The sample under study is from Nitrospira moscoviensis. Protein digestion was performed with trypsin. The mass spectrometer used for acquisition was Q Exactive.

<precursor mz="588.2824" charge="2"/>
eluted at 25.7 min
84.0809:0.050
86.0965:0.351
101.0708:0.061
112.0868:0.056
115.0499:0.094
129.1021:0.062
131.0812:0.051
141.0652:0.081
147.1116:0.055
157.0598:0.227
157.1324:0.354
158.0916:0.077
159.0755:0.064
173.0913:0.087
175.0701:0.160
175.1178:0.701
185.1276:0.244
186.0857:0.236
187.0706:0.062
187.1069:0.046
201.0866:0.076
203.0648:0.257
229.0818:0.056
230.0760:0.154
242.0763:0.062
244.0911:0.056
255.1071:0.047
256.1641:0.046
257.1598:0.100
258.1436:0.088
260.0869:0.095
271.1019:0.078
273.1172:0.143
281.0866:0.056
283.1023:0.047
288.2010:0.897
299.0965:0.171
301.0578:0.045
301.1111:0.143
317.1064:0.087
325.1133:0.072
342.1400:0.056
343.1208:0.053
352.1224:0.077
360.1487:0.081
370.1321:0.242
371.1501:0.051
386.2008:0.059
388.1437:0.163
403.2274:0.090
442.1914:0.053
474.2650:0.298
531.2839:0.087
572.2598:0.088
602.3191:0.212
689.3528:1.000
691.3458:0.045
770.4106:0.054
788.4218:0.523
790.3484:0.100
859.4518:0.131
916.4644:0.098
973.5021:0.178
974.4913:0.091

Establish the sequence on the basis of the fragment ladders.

Precursor neutral mass is 1174.550 Da (m/z 588.2824, charge state 2+).

y fragments, read from the C-terminus, starting with one water and one proton (19.018):
y1 175.1178: +156.1000 = R
y2 288.2010: +113.0832 = L/I
y3 403.2274: +115.0264 = D
y4 531.2839: +128.0565 = Q
y5 602.3191: +71.0352 = A
y6 689.3528: +87.0337 = S
y7 788.4218: +99.0690 = V
y8 859.4518: +71.0300 = A
y 973.5021: +114.0503 = possibly N, or G + G
From the last y ion to the whole peptide (MH+): 202.06 = a gap that fits D + S (order open)

b ions, from the N-terminus, starting at a proton (1.007):
b2 203.0648: +202.0575 = a gap that fits D + S (order open)
b3 260.0869: +57.0221 = G
b4 317.1064: +57.0195 = G
b5 388.1437: +71.0373 = A

So far the sequence reads [gap 202.0575]GGAVSAQDLR, with masses in place of the unread parts. I and L are not distinguished.

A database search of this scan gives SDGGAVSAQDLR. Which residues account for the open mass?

Gap 202.0575 -> SD (202.059)
Total: 1174.558 Da calculated, 1174.550 Da from the precursor.

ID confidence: 0.99
Assignments:
ion	m/z
Imm-L/I	86.0965
Imm-Q	101.0708
Imm-R-NH3	112.0868
internal GG	115.0499
internal SA-CO	131.0812
internal SA-H2O	141.0652
y1-NH3	158.0916
internal SA	159.0755
a2	175.0701
y1	175.1178
internal GGA	186.0857
internal VS	187.1069
b2	203.0648
internal DGG	230.0760
b3-H2O	242.0763
internal QD	244.0911
internal AVS	258.1436
b3	260.0869
y2	288.2010
b4-H2O	299.0965
internal DGGA	301.1111
b4	317.1064
a5	360.1487
b5-H2O	370.1321
y3-NH3	386.2008
b5	388.1437
y3	403.2274
y4	531.2839
y5	602.3191
y6	689.3528
y7-H2O	770.4106
y7	788.4218
y8	859.4518
y10	973.5021